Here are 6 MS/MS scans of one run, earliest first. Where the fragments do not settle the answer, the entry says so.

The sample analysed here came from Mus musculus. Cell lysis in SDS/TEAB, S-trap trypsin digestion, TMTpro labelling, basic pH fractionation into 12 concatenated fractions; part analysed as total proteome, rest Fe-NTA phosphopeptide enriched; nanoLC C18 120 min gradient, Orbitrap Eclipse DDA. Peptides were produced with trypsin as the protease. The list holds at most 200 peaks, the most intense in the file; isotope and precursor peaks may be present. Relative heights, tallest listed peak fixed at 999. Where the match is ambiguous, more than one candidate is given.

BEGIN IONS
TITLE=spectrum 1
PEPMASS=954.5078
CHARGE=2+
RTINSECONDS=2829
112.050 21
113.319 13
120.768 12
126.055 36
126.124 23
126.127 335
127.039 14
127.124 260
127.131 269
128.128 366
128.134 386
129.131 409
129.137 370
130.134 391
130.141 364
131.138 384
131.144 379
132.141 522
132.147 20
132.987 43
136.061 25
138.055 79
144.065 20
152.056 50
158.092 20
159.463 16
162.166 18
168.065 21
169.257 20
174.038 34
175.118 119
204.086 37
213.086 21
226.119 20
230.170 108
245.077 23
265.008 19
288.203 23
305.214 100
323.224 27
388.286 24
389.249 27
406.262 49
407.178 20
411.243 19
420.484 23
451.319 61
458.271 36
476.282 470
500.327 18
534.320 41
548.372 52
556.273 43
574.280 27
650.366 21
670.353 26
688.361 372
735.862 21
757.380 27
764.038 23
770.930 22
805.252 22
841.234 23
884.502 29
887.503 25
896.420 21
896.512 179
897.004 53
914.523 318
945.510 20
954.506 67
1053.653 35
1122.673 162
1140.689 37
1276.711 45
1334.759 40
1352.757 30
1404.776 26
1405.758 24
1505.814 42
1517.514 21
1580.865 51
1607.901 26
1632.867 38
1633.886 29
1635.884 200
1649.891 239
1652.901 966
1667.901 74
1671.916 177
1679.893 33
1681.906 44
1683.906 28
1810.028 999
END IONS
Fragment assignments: 175.118 = y1, 288.203 = y2, 389.249 = y3, 476.282 = y4, 688.361 = y6, 406.262 = b1, 534.320 = b2, 1053.653 = b4, 158.092 = y1-NH3, 458.271 = y4-H2O, 574.280 = y5-NH3, 670.353 = y6-H2O, 757.380 = y7-H3PO4, 1276.711 = y9-H3PO4, 1404.776 = y10-H3PO4, 1122.673 = b5-H3PO4, 1334.759 = b7-H3PO4, 954.506 = precursor++, 305.214 = whole tag, 126.124 = reporter, 126.127 = reporter, 127.124 = reporter, 127.131 = reporter, 128.128 = reporter, 128.134 = reporter, 129.131 = reporter, 129.137 = reporter, 130.134 = reporter, 130.141 = reporter, 131.138 = reporter, 131.144 = reporter, 132.141 = reporter, 132.147 = reporter
Proposed peptides:
* [TMTpro]-TQSK[TMTpro]S[Phospho]PDSTLR 0.99
Error: -0.0 ppm

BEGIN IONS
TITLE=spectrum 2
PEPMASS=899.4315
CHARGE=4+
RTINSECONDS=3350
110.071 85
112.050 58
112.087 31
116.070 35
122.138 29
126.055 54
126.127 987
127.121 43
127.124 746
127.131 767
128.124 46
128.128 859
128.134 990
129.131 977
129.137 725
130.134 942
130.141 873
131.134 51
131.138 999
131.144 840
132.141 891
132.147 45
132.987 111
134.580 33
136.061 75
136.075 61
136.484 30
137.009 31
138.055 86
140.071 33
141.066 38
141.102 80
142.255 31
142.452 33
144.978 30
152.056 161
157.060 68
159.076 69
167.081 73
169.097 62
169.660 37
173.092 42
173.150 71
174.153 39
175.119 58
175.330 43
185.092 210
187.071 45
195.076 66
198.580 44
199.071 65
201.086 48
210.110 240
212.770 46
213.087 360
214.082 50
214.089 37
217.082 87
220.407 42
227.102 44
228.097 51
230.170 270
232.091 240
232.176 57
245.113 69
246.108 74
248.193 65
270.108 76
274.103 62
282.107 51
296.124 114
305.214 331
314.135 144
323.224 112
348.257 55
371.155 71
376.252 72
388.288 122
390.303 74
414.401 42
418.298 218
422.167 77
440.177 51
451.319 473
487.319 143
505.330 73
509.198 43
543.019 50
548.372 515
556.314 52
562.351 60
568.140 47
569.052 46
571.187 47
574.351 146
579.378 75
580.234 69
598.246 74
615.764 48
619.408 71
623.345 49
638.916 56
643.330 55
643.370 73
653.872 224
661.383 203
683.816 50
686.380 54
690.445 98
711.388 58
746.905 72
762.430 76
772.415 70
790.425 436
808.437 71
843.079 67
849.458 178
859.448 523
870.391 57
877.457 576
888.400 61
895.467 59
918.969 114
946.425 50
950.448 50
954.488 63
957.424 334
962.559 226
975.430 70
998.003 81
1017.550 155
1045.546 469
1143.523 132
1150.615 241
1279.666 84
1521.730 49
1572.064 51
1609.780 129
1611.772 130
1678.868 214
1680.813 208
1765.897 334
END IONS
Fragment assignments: 451.319 = y1, 579.378 = y2, 962.559 = y6, 653.872 = y9++, 711.388 = y10++, 746.905 = y11++, 1678.868 = y13, 1765.897 = y14, 918.969 = y15++, 954.488 = y16++, 998.003 = y17++, 418.298 = b1, 505.330 = b2, 888.400 = b5, 975.430 = b6, 1143.523 = b8, 562.351 = y2-NH3, 487.319 = b2-H2O, 574.351 = b3-H3PO4, 661.383 = b4-H3PO4, 790.425 = b5-H3PO4, 870.391 = b5-H2O, 877.457 = b6-H3PO4, 957.424 = b6-H2O, 1045.546 = b8-H3PO4, 390.303 = a1, 214.082 = GSS-H2O internal, 228.097 = TGS-H2O internal, 232.091 = GSS internal, 246.108 = TGS internal, 274.103 = DTG internal, 296.124 = ESP-H2O internal, 314.135 = ESP internal, 371.155 = PDTG internal, 112.087 = R-NH3 immonium, 305.214 = whole tag, 126.127 = reporter, 127.121 = reporter, 127.124 = reporter, 127.131 = reporter, 128.124 = reporter, 128.128 = reporter, 128.134 = reporter, 129.131 = reporter, 129.137 = reporter, 130.134 = reporter, 130.141 = reporter, 131.134 = reporter, 131.138 = reporter, 131.144 = reporter, 132.141 = reporter, 132.147 = reporter
Proposed peptides:
* [TMTpro]-LSS[Phospho]SESPAPDTGSSAASGEADTSRPGTQQK[TMTpro] 0.80
* [TMTpro]-LSSS[Phospho]ESPAPDTGSSAASGEADTSRPGTQQK[TMTpro] 0.10
These differ only in where the modification sits.

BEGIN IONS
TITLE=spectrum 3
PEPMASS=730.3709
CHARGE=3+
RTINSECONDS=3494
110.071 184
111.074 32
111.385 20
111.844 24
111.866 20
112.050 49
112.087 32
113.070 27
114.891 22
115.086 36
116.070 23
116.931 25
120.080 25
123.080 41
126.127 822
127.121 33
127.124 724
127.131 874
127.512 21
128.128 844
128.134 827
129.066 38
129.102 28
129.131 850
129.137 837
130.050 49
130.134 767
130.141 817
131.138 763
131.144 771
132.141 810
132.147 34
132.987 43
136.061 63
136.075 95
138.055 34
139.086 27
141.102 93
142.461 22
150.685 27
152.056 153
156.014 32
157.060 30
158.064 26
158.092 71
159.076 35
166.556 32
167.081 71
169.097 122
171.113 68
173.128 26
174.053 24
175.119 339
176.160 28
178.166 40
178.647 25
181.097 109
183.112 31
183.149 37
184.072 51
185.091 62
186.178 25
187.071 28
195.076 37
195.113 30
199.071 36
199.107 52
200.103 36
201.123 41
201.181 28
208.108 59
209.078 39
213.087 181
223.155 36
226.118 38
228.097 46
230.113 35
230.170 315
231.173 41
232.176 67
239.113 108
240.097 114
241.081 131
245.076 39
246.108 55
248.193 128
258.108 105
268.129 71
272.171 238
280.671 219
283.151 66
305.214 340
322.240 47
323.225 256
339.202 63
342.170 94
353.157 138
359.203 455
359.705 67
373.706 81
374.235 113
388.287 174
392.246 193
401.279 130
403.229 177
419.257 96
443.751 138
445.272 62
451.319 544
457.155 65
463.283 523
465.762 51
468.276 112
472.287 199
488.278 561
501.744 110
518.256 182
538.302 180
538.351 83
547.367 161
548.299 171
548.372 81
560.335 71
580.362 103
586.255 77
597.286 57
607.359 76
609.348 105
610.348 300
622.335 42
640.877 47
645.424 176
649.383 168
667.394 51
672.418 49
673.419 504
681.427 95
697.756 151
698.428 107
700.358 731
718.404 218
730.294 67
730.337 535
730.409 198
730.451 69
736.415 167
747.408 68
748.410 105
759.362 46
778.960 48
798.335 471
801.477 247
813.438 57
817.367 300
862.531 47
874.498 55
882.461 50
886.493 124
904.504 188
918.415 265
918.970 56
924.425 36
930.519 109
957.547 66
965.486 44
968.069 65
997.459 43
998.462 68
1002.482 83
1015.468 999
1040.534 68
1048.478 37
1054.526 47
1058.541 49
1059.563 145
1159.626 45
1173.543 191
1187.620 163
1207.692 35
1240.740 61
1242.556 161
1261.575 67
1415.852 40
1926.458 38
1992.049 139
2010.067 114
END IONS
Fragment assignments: 451.319 = y1, 580.362 = y2, 667.394 = y3, 1002.482 = y6, 501.744 = y6++, 392.246 = b1, 463.283 = b2, 560.335 = b3, 673.419 = b4, 801.477 = b5, 930.519 = b6, 1059.563 = b7, 1187.620 = b8, 649.383 = y3-H2O, 736.415 = y4-H3PO4, 817.367 = y4-NH3, 904.504 = y6-H3PO4, 1242.556 = y8-NH3, 445.272 = b2-H2O, 645.424 = a4, 1159.626 = a8, 339.202 = PIQ internal, 597.286 = PIQEE internal, 305.214 = whole tag, 126.127 = reporter, 127.121 = reporter, 127.124 = reporter, 127.131 = reporter, 128.128 = reporter, 128.134 = reporter, 129.131 = reporter, 129.137 = reporter, 130.134 = reporter, 130.141 = reporter, 131.138 = reporter, 131.144 = reporter, 132.141 = reporter, 132.147 = reporter
Proposed peptides:
* [TMTpro]-SAPIQEEQPAS[Phospho]SEK[TMTpro] 0.85
* [TMTpro]-SAPIQEEQPASS[Phospho]EK[TMTpro] 0.10
These differ only in where the modification sits.
Error: -0.1 ppm

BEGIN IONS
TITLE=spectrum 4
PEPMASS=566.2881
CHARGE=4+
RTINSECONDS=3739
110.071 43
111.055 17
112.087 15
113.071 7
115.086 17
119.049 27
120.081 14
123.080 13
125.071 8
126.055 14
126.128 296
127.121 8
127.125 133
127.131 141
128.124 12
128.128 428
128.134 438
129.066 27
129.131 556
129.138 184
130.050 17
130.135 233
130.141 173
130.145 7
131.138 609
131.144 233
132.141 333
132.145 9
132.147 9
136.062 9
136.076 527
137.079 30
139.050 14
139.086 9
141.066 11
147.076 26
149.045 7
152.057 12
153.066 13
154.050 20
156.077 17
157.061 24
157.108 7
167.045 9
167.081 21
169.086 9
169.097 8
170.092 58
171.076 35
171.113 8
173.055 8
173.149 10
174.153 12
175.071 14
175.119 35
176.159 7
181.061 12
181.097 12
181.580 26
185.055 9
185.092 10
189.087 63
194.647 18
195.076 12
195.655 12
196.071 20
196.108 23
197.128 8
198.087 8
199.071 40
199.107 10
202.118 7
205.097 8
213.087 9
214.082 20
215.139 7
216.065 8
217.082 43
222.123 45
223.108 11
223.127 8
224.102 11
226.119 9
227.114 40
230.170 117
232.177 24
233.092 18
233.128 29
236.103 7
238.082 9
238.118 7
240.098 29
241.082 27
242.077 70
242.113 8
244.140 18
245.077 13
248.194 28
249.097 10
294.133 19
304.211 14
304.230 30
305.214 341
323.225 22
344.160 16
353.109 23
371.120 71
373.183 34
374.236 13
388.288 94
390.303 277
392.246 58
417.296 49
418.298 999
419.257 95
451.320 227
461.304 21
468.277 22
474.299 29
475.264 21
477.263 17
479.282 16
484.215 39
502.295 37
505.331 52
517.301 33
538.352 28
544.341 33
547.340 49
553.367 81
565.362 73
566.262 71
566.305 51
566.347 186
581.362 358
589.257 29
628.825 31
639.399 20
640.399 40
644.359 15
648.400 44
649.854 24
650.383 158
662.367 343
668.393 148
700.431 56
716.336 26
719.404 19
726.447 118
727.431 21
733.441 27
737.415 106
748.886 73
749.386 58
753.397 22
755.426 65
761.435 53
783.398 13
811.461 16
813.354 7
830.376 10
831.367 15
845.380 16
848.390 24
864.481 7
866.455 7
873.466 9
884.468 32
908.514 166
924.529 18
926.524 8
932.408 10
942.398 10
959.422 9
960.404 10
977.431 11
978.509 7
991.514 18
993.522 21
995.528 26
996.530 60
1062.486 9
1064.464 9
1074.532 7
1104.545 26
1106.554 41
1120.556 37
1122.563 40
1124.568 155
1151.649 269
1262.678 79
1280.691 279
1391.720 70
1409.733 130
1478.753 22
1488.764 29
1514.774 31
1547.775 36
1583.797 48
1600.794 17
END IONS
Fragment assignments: 451.320 = y1, 418.298 = b1, 581.362 = b2, 668.393 = b3, 755.426 = b4, 884.468 = b5, 628.825 = b8++, 648.400 = y3-H3PO4, 811.461 = y4-H3PO4, 908.514 = y5-H3PO4, 1151.649 = y7-H3PO4, 1280.691 = y8-H3PO4, 1409.733 = y9-H3PO4, 748.886 = y10-H3PO4++, 1583.797 = y11-H3PO4, 650.383 = b3-H2O, 737.415 = b4-H2O, 866.455 = b5-H2O, 390.303 = a1, 553.367 = a2, 640.399 = a3, 727.431 = a4, 147.076 = SS-CO internal, 157.061 = SS-H2O internal, 175.071 = SS internal, 189.087 = SE-CO internal, 199.071 = SE-H2O internal, 217.082 = SE internal, 244.140 = SR internal, 373.183 = ESR internal, 112.087 = R-NH3 immonium, 136.076 = Y immonium, 305.214 = whole tag, 126.128 = reporter, 127.121 = reporter, 127.125 = reporter, 127.131 = reporter, 128.124 = reporter, 128.128 = reporter, 128.134 = reporter, 129.131 = reporter, 129.138 = reporter, 130.135 = reporter, 130.141 = reporter, 130.145 = reporter, 131.138 = reporter, 131.144 = reporter, 132.141 = reporter, 132.145 = reporter, 132.147 = reporter, 137.079 = Y immonium iso1, 749.386 = y10-H3PO4++ iso1
Proposed peptides:
* [TMTpro]-LYSSEESRPYT[Phospho]NK[TMTpro] 0.98
Error: +0.3 ppm

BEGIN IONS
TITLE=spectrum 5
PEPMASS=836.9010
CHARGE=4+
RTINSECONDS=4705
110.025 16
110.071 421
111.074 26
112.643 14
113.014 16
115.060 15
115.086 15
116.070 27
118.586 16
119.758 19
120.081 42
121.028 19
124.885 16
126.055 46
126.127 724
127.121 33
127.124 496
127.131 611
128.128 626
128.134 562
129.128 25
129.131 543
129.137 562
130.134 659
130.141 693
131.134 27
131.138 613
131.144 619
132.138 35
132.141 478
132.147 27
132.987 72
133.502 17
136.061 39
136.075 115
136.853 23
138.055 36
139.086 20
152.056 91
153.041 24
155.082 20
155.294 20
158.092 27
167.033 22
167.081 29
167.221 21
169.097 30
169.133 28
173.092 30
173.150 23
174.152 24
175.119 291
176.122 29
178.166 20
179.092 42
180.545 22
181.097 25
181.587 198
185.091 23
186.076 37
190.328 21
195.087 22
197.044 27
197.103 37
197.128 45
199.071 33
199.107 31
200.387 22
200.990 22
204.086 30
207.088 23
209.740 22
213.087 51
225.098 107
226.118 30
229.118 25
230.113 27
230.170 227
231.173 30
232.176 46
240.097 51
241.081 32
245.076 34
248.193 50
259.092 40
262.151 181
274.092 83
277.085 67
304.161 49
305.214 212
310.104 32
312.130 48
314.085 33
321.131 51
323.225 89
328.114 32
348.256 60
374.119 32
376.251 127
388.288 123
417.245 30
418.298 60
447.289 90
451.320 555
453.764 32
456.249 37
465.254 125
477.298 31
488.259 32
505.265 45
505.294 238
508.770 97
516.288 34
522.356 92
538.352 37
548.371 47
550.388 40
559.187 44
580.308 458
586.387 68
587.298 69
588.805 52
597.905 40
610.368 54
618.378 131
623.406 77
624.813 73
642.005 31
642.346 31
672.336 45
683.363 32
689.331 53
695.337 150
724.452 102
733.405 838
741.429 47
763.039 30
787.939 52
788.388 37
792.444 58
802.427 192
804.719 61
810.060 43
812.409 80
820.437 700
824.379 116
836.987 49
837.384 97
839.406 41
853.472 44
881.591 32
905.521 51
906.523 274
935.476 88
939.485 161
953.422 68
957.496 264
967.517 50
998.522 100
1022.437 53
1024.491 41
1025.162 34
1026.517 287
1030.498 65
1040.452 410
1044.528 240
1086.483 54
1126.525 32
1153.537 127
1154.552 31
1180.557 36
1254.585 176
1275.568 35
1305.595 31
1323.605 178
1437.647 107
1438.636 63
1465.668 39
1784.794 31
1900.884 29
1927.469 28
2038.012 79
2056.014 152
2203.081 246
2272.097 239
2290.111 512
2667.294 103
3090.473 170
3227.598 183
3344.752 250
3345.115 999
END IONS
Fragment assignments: 175.119 = y1, 304.161 = y2, 417.245 = y3, 580.308 = y4, 695.337 = y5, 824.379 = y6, 953.422 = y7, 1040.452 = y8, 1153.537 = y9, 1254.585 = y10, 376.251 = b1, 505.294 = b2, 618.378 = b3, 733.405 = b4, 820.437 = b5, 957.496 = b6, 1044.528 = b7, 624.813 = b9++, 689.331 = b10++, 642.005 = b12+++, 158.092 = y1-NH3, 1022.437 = y8-H2O, 1323.605 = y11-H3PO4, 1437.647 = y12-H3PO4, 935.476 = y13-H3PO4++, 2056.014 = y15-H3PO4, 2203.081 = y16-H3PO4, 2290.111 = y17-H3PO4, 802.427 = b5-H2O, 939.485 = b6-H2O, 1026.517 = b7-H2O, 587.298 = b8-H2O++, 2667.294 = b19-H3PO4, 348.256 = a1, 477.298 = a2, 792.444 = a5, 812.409 = precursor-H3PO4++++, 197.103 = SH-CO internal, 207.088 = SH-H2O internal, 225.098 = SH internal, 229.118 = ID internal, 241.081 = EE-H2O internal, 245.076 = ED internal, 259.092 = EE internal, 312.130 = SHS internal, 374.119 = EED internal, 110.071 = H immonium, 120.081 = F immonium, 136.075 = Y immonium, 305.214 = whole tag, 126.127 = reporter, 127.121 = reporter, 127.124 = reporter, 127.131 = reporter, 128.128 = reporter, 128.134 = reporter, 129.128 = reporter, 129.131 = reporter, 129.137 = reporter, 130.134 = reporter, 130.141 = reporter, 131.134 = reporter, 131.138 = reporter, 131.144 = reporter, 132.138 = reporter, 132.141 = reporter, 132.147 = reporter, 111.074 = H immonium iso1, 176.122 = y1 iso1
Proposed peptides:
* [TMTpro]-AEIDSHSFGEK[TMTpro]NS[Phospho]TLSEEDYIER 0.95
Error: +0.2 ppm

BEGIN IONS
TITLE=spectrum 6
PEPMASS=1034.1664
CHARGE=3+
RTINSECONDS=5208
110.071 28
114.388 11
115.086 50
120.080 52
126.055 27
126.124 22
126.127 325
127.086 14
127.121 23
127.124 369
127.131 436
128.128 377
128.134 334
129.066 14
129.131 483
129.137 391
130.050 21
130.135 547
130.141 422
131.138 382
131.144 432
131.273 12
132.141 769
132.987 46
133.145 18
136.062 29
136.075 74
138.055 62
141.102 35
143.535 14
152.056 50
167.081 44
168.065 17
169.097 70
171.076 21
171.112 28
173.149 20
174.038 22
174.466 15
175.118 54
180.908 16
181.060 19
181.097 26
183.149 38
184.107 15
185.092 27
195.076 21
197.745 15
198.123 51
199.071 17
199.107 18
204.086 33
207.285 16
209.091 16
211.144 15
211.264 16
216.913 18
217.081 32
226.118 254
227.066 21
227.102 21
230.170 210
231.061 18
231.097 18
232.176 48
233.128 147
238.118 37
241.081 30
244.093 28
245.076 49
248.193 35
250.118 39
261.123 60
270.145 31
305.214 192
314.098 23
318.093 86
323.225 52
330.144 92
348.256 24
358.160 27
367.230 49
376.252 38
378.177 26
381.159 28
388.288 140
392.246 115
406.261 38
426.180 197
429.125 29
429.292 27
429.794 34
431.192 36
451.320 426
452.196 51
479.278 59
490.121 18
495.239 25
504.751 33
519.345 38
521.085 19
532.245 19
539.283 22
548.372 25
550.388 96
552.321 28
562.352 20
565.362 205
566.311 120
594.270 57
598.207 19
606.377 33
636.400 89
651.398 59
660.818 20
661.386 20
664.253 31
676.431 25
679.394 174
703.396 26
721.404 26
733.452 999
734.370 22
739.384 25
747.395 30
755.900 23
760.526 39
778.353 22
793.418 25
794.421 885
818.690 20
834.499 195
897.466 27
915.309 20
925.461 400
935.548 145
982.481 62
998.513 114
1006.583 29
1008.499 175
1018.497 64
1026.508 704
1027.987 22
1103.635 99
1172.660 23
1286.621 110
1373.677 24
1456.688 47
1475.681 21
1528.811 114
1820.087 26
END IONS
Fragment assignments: 451.320 = y1, 565.362 = y2, 636.400 = y3, 733.452 = y4, 367.230 = y4++, 834.499 = y5, 935.548 = y6, 1006.583 = y7, 1103.635 = y8, 552.321 = y8++, 392.246 = b1, 479.278 = b2, 566.311 = b3, 679.394 = b4, 794.421 = b5, 925.461 = b6, 1026.508 = b7, 1286.621 = b9, 1172.660 = y9-H3PO4, 1528.811 = y12-H3PO4, 661.386 = b4-H2O, 1008.499 = b7-H2O, 1456.688 = b11-H2O, 651.398 = a4, 897.466 = a6, 998.513 = a7, 141.102 = PA-CO internal, 169.097 = PA internal, 171.112 = TP-CO internal, 181.097 = TP-H2O internal, 198.123 = PQ-CO internal, 199.107 = TP internal, 226.118 = PQ internal, 233.128 = PY-CO internal, 261.123 = PY internal, 270.145 = PAT internal, 539.283 = PATTPA internal, 136.075 = Y immonium, 305.214 = whole tag, 126.124 = reporter, 126.127 = reporter, 127.121 = reporter, 127.124 = reporter, 127.131 = reporter, 128.128 = reporter, 128.134 = reporter, 129.131 = reporter, 129.137 = reporter, 130.135 = reporter, 130.141 = reporter, 131.138 = reporter, 131.144 = reporter, 132.141 = reporter, 133.145 = reporter
Proposed peptides:
* [TMTpro]-SSSLDMTPYSTPQMS[Phospho]PATTPANK[TMTpro] 0.85
* [TMTpro]-SSSLDMTPYST[Phospho]PQMSPATTPANK[TMTpro] 0.10
These differ only in where the modification sits.
Error: -0.6 ppm